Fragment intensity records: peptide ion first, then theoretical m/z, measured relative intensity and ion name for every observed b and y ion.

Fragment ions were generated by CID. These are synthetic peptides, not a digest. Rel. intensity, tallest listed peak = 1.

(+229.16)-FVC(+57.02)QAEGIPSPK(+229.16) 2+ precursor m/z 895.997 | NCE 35
pk 376.276 0.050 y1
pk 377.239 0.070 b1
pk 473.328 0.500 y2
pk 476.307 0.080 b2
pk 560.361 0.030 y3
pk 636.338 0.050 b3
pk 657.413 1.000 y4
pk 658.348 0.410 y10(2+)
pk 764.396 0.090 b4
pk 770.497 0.030 y5
pk 827.519 0.150 y6
pk 835.433 0.110 b5
pk 956.561 0.060 y7
pk 964.476 0.200 b6
pk 1021.497 0.300 b7
pk 1027.599 0.060 y8
pk 1134.582 0.720 b8
pk 1155.657 0.020 y9
pk 1315.688 0.050 y10
pk 1318.666 0.070 b10
pk 1414.756 0.030 y11
pk 1415.719 0.030 b11

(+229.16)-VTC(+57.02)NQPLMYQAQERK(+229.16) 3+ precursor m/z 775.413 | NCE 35
pk 266.692 0.259 y2(2+)
pk 329.239 0.481 b1
pk 331.213 0.037 y3(2+)
pk 376.276 0.556 y1
pk 430.286 0.296 b2
pk 430.761 0.222 y5(2+)
pk 494.790 0.111 y6(2+)
pk 532.377 0.148 y2
pk 576.322 0.222 y7(2+)
pk 590.317 0.148 b3
pk 641.842 0.222 y8(2+)
pk 661.419 0.185 y3
pk 698.384 0.148 y9(2+)
pk 704.360 0.444 b4
pk 746.911 0.556 y10(2+)
pk 789.478 0.185 y4
pk 810.940 0.222 y11(2+)
pk 832.418 1.000 b5
pk 860.515 0.259 y5
pk 867.962 0.370 y12(2+)
pk 929.471 0.037 b6
pk 947.977 0.519 y13(2+)
pk 974.982 0.074 b14(2+)
pk 988.574 0.148 y6
pk 1042.555 0.222 b7
pk 1151.637 0.333 y7
pk 1173.596 0.259 b8
pk 1282.677 0.111 y8
pk 1336.659 0.111 b9
pk 1395.762 0.185 y9
pk 1492.814 0.148 y10
pk 1792.856 0.037 b13

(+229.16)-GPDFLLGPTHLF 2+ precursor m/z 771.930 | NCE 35
pk 287.192 0.020 b1
pk 336.179 0.010 y6(2+)
pk 392.721 0.020 y7(2+)
pk 416.229 0.070 y3
pk 449.263 0.010 y8(2+)
pk 499.271 0.230 b3
pk 517.277 0.010 y4
pk 614.330 0.100 y5
pk 632.848 0.950 b10(2+)
pk 646.340 0.060 b4
pk 671.351 0.190 y6
pk 689.390 1.000 b11(2+)
pk 759.424 0.150 b5
pk 784.435 0.040 y7
pk 872.508 0.410 b6
pk 897.519 0.020 y8
pk 929.529 0.200 b7
pk 1026.582 0.020 b8
pk 1044.588 0.150 y9
pk 1127.630 0.220 b9
pk 1256.667 0.030 y11
pk 1264.689 0.010 b10

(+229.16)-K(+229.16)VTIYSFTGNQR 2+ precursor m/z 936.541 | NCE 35
pk 303.178 0.035 y2
pk 417.220 0.035 y3
pk 474.242 0.070 y4
pk 575.290 0.211 y5
pk 575.865 0.140 b6(2+)
pk 587.428 1.000 b1
pk 593.796 0.053 y10(2+)
pk 649.400 0.105 b7(2+)
pk 686.497 0.404 b2
pk 699.924 0.140 b8(2+)
pk 722.358 0.123 y6
pk 728.434 0.105 b9(2+)
pk 785.456 0.351 b10(2+)
pk 787.544 0.351 b3
pk 809.390 0.333 y7
pk 849.485 0.404 b11(2+)
pk 900.628 0.509 b4
pk 972.453 0.579 y8
pk 1063.692 0.456 b5
pk 1085.537 0.333 y9
pk 1150.724 0.228 b6
pk 1186.585 0.860 y10
pk 1285.654 0.982 y11
pk 1297.792 0.175 b7
pk 1398.840 0.140 b8
pk 1455.861 0.070 b9
pk 1569.904 0.158 b10
pk 1697.963 0.281 b11

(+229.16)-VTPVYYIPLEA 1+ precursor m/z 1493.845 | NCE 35
pk 430.286 0.020 b2
pk 626.407 0.070 b4
pk 789.471 0.180 b5
pk 952.534 0.540 b6
pk 1064.566 0.030 y9
pk 1065.618 1.000 b7
pk 1162.671 0.010 b8
pk 1165.614 0.010 y10
pk 1275.755 0.070 b9
pk 1404.798 0.190 b10

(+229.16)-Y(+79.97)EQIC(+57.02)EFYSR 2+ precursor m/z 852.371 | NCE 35
pk 262.151 0.020 y2
pk 425.214 0.100 y3
pk 473.200 0.100 b1
pk 572.283 0.490 y4
pk 602.242 0.180 b2
pk 701.325 0.150 y5
pk 730.301 0.280 b3
pk 843.385 1.000 b4
pk 861.356 0.280 y6
pk 974.440 0.140 y7
pk 1003.416 0.140 b5
pk 1102.499 0.210 y8
pk 1132.458 0.440 b6
pk 1231.541 0.140 y9
pk 1279.527 0.180 b7
pk 1442.590 0.110 b8
pk 1529.622 0.080 b9

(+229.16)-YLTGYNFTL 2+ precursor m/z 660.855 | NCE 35
pk 233.150 0.333 y2
pk 380.218 0.056 y3
pk 494.261 0.167 y4
pk 506.318 0.222 b2
pk 607.365 0.111 b3
pk 714.346 0.056 y6
pk 815.393 0.167 y7
pk 827.450 0.333 b5
pk 941.493 0.333 b6
pk 1088.561 1.000 b7

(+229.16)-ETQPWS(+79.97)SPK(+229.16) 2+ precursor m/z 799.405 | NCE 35
pk 359.213 0.180 b1
pk 376.276 0.360 y1
pk 457.223 0.030 y5(2+)
pk 460.260 0.160 b2
pk 473.328 0.570 y2
pk 505.749 0.030 y6(2+)
pk 560.361 0.800 y3
pk 588.319 1.000 b3
pk 620.302 0.030 y8(2+)
pk 685.372 0.090 b4
pk 727.359 0.130 y4
pk 871.451 0.150 b5
pk 913.438 0.300 y5
pk 1010.491 0.530 y6
pk 1125.482 0.020 b7
pk 1222.534 0.060 b8
pk 1239.597 0.070 y8

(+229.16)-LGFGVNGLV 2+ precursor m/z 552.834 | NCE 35
pk 343.254 0.056 b1
pk 402.235 0.111 y4
pk 703.434 0.278 b5
pk 817.477 0.111 b6
pk 874.498 1.000 b7
pk 987.582 0.111 b8

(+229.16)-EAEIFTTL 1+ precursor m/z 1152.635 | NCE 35
pk 359.213 0.090 b1
pk 430.250 0.110 b2
pk 559.292 0.750 b3
pk 672.377 0.820 b4
pk 819.445 1.000 b5
pk 920.493 0.770 b6
pk 1021.540 0.490 b7

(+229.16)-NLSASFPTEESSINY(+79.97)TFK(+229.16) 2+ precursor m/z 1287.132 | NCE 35
pk 376.276 0.110 y1
pk 457.297 0.140 b2
pk 523.344 0.110 y2
pk 544.329 0.290 b3
pk 615.366 0.280 b4
pk 624.392 0.150 y3
pk 699.331 0.010 y9(2+)
pk 702.398 0.460 b5
pk 814.376 0.020 y11(2+)
pk 849.467 0.710 b6
pk 862.903 0.030 y12(2+)
pk 867.422 0.110 y4
pk 946.520 0.040 b7
pk 979.953 0.020 y14(2+)
pk 981.464 0.340 y5
pk 1015.471 0.030 y15(2+)
pk 1047.567 0.110 b8
pk 1058.988 0.030 y16(2+)
pk 1094.548 0.150 y6
pk 1115.530 0.070 y17(2+)
pk 1176.610 0.320 b9
pk 1181.581 0.250 y7
pk 1268.613 0.850 y8
pk 1305.652 0.210 b10
pk 1392.684 0.110 b11
pk 1397.655 0.070 y9
pk 1479.716 0.080 b12
pk 1526.698 0.040 y10
pk 1592.801 0.100 b13
pk 1627.745 0.170 y11
pk 1706.844 0.270 b14
pk 1724.798 1.000 y12
pk 1871.867 0.090 y13
pk 1949.873 0.060 b15
pk 1958.899 0.160 y14

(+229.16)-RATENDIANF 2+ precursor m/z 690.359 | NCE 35
pk 280.129 0.040 y2
pk 386.271 0.020 b1
pk 401.224 0.040 b5(2+)
pk 457.308 0.010 b2
pk 458.738 1.000 b6(2+)
pk 464.250 0.020 y4
pk 515.280 0.150 b7(2+)
pk 550.799 0.290 b8(2+)
pk 558.356 0.040 b3
pk 607.820 0.550 b9(2+)
pk 801.442 0.020 b5
pk 916.469 0.150 b6
pk 1029.553 0.110 b7
pk 1100.590 0.160 b8
pk 1214.633 0.020 b9

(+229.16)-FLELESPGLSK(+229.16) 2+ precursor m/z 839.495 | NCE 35
pk 376.276 0.120 y1
pk 377.239 0.230 b1
pk 463.308 0.200 y2
pk 490.323 0.180 b2
pk 576.392 0.070 y3
pk 619.365 0.630 b3
pk 633.413 0.090 y4
pk 730.466 1.000 y5
pk 732.449 0.380 b4
pk 817.498 0.520 y6
pk 861.492 0.580 b5
pk 946.541 0.250 y7
pk 948.524 0.620 b6
pk 1045.577 0.010 b7
pk 1059.625 0.320 y8
pk 1102.598 0.050 b8
pk 1188.667 0.160 y9
pk 1215.682 0.090 b9
pk 1301.751 0.150 y10
pk 1302.714 0.120 b10